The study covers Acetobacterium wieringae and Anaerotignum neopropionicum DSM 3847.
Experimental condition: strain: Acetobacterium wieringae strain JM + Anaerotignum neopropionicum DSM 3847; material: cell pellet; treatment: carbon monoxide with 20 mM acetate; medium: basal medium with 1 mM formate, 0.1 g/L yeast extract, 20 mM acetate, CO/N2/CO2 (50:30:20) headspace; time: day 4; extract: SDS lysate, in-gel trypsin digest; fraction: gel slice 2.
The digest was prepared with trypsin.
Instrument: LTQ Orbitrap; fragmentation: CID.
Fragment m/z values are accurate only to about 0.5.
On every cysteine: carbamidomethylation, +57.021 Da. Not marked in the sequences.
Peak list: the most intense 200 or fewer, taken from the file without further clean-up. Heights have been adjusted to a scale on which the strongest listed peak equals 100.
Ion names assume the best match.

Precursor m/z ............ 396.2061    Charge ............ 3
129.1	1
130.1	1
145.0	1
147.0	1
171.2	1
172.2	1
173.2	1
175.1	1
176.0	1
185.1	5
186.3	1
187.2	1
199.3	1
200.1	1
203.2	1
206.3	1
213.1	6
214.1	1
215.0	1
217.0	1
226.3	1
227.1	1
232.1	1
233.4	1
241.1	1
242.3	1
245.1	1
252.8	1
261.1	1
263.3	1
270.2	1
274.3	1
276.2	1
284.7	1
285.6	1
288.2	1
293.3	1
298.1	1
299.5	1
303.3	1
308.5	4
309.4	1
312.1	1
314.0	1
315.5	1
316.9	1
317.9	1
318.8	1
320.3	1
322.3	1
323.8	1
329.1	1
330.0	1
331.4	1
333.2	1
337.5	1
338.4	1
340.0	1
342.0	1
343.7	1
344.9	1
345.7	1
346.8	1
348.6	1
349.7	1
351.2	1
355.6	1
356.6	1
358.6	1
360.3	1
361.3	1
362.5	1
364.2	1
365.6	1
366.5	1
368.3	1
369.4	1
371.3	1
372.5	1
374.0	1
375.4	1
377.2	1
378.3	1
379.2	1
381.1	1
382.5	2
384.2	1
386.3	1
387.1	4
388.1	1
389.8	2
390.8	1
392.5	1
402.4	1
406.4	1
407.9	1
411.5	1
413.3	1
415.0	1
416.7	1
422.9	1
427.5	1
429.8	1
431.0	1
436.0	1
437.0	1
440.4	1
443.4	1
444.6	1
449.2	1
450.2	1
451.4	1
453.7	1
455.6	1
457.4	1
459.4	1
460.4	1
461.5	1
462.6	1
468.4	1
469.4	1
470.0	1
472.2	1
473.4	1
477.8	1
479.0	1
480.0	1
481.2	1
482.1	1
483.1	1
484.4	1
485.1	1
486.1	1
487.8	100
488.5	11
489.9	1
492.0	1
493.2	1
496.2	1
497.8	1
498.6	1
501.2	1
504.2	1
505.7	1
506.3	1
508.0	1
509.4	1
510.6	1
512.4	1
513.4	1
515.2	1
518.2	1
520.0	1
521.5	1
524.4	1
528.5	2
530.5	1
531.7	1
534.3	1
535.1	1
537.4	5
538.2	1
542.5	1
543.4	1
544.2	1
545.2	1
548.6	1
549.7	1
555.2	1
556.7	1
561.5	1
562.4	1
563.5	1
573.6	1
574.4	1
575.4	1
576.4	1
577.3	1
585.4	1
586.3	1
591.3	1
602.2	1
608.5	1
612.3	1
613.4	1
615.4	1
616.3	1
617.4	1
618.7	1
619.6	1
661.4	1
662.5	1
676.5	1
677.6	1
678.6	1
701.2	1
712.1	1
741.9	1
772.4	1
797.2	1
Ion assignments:
185.1 → a2
213.1 → b2
487.8 → y10++
537.4 → y11++
Proposed sequence: LVGGCDGAKPGR (prob. 70%)
Observed mass: 1185.596 Da